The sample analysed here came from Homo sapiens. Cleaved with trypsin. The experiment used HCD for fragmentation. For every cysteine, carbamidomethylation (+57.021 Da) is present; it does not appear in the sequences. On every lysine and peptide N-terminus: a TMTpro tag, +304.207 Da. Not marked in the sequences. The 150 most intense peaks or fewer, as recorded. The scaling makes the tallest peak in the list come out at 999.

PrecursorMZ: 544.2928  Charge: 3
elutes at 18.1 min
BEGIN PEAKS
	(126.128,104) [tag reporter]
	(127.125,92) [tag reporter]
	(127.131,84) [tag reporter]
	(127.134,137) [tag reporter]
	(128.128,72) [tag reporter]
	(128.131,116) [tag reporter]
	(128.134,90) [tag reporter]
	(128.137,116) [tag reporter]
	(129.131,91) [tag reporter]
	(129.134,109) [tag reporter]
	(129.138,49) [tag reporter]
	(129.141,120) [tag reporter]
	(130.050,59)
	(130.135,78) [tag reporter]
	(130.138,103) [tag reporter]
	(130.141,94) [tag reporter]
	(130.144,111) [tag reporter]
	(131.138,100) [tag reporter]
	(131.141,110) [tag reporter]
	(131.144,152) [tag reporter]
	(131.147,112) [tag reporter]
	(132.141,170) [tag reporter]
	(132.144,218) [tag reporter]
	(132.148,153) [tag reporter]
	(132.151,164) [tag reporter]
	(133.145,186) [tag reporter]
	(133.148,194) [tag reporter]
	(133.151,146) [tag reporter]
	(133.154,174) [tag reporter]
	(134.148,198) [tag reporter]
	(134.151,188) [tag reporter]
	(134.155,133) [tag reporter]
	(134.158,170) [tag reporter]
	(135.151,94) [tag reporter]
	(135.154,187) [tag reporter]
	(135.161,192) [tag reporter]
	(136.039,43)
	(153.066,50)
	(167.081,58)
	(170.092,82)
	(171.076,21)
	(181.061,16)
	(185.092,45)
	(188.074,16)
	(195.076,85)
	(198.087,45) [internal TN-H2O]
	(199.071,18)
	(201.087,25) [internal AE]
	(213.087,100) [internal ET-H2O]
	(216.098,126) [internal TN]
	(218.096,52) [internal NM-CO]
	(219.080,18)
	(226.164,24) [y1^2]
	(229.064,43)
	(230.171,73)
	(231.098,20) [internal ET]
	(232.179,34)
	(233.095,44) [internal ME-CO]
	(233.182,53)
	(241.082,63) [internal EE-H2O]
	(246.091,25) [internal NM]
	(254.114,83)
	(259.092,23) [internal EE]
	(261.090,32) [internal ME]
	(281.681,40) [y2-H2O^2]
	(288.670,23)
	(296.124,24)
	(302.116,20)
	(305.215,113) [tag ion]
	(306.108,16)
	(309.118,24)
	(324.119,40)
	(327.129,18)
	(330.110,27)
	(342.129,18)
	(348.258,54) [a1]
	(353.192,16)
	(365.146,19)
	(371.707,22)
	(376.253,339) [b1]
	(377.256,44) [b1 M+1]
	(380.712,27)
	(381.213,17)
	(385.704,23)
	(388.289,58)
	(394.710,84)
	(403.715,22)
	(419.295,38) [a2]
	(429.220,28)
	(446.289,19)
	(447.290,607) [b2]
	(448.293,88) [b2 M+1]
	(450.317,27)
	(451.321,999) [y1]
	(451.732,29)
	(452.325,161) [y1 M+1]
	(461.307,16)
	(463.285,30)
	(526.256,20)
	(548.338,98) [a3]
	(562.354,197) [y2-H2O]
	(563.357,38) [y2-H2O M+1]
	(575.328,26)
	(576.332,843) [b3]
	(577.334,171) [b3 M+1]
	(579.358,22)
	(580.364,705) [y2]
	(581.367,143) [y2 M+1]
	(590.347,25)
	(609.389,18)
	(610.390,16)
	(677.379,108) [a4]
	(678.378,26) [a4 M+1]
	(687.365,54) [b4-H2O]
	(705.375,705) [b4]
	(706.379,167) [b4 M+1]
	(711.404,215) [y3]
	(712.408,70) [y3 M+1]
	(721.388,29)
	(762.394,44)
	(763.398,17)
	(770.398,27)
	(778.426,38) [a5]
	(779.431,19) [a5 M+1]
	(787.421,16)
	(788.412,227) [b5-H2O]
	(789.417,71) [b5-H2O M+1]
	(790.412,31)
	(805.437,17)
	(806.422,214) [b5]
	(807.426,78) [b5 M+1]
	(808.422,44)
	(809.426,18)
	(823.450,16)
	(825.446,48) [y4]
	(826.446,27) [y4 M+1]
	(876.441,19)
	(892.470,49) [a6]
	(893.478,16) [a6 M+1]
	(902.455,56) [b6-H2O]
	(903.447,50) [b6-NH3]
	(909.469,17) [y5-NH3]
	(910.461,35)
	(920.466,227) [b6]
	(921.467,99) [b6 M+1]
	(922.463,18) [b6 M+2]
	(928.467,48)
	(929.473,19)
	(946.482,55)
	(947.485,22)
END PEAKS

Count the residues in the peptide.
A total of 9 residues.

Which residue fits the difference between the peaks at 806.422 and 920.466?
The distance between the peaks is 114.044, which fits the residue mass of asparagine (N), 114.043.

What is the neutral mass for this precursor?
From (m/z − 1.00728) × 3 we get 1629.857 Da.

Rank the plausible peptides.
AAEETNMEK
Est. probability: 99%